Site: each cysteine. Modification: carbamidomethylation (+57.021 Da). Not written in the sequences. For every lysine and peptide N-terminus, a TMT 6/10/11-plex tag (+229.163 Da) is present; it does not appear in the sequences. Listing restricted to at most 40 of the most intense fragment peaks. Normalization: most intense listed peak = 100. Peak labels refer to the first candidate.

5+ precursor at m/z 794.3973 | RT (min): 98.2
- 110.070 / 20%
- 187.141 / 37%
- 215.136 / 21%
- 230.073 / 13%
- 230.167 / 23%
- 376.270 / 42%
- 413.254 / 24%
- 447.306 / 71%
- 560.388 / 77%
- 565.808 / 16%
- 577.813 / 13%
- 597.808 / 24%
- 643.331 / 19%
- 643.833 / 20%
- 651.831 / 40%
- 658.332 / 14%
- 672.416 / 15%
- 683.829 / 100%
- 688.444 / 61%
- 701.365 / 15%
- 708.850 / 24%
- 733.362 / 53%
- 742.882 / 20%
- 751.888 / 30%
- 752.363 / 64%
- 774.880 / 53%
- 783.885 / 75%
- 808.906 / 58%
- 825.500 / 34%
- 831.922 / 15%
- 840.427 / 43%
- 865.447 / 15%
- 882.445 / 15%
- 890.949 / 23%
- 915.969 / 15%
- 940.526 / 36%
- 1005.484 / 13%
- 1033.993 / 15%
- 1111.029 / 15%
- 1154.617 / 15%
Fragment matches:
| m/z | ion |
|---|---|
| 376.270 | y(1) +K |
| 447.306 | y(2) +A |
| 560.388 | y(3) +I |
| 688.444 | y(4) +Q |
| 825.500 | y(5) +H |
| 413.254 | y(5)++ |
| 940.526 | y(6) +D |
| 1154.617 | y(8) +DV |
| 577.813 | y(8)++ |
| 643.331 | y(9)++ +M |
| 708.850 | y(10)++ +M |
| 752.363 | y(11)++ +S |
| 808.906 | y(12)++ +L |
| 865.447 | y(13)++ +I |
| 915.969 | y(14)++ +T |
| 597.808 | b(6)++ |
| 683.829 | b(8)++ +GD |
| 733.362 | b(9)++ +V |
| 783.885 | b(10)++ +T |
| 840.427 | b(11)++ +I |
| 890.949 | b(12)++ +T |
| 1005.484 | b(14)++ +ND |
| 1033.993 | b(15)++ +G |
| 658.332 | b(4)-CH4SO |
| 774.880 | b(10)-H2O++ |
| 882.445 | b(12)-NH3++ |
| 1111.029 | b(17)-H2O++ |
| 187.141 | TI-CO internal |
| 215.136 | TI internal |
| 230.073 | ND internal |
| 110.070 | immonium H |
| 230.167 | whole tag |
| 643.833 | y(9)++ isotope |
Rank 1: M(ox)MVDKDGDVTITNDGATILSMMDVDHQIAK
Confidence: 65%
Competing matches: MM(ox)VDKDGDVTITNDGATILSMMDVDHQIAK (confidence 30%)
The peaks do not settle the modification site.
Organism: Mus musculus

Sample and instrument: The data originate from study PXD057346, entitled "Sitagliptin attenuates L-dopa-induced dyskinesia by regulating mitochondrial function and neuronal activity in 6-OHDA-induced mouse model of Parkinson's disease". The sample was obtained from Mus musculus. The sample: run type: fraction series; material: striatum; mixed conditions: vehicle + L-dopa and sitagliptin + L-dopa; fraction: fraction 05. Cleaved with trypsin. MS instrument: Orbitrap Exploris 240 | fragmentation: HCD.